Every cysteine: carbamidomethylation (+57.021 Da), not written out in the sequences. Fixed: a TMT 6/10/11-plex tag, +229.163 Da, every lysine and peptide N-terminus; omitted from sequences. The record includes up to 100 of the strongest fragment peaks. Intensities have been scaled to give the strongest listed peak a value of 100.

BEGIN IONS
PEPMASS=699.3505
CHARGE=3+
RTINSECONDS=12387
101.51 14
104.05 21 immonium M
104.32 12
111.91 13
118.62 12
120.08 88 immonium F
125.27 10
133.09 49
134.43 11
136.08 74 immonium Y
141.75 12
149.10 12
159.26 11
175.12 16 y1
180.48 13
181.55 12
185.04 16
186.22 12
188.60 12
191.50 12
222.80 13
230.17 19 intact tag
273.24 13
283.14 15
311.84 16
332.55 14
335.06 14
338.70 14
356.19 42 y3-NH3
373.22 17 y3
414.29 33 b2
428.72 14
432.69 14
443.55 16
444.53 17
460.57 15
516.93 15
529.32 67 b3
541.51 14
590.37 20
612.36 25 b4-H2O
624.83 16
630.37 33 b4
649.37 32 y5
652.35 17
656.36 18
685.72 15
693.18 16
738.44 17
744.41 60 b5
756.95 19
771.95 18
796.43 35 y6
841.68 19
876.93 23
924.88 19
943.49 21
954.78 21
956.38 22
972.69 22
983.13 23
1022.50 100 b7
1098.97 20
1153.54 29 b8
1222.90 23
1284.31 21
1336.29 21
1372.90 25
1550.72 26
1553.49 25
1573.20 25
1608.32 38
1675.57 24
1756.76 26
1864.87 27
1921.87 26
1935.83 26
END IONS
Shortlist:
#1 ALDTNYDMFFYLPTR (prob. 99%)
Precursor error: +0.4 ppm
Explained intensity: 38%
Bonds covered: 10 of 14
From protein: Uncharacterized protein (MGAL_10B087800, A0A8B6HRU8)
Protein positions: 2445-2459
Precursor neutral mass: 2095.030 Da
Residues whose order the peaks leave open: A1-L2, Y6-D7, Y11-L12, P13-T14

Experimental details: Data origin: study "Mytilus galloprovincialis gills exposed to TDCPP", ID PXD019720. The sample originates from Mytilus galloprovincialis. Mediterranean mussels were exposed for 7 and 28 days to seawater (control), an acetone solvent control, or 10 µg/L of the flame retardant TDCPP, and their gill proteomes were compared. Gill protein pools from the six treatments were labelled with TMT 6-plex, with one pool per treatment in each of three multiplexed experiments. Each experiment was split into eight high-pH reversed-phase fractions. The sample: run type: fraction series; material: gills; mixed conditions: control, solvent control (acetone) and TDCPP 10 µg/L at 7 and 28 days; extract: high pH reversed-phase peptide fraction; fraction: fraction 6. Enzyme: trypsin. What were the spectra measured on? LTQ Orbitrap Elite.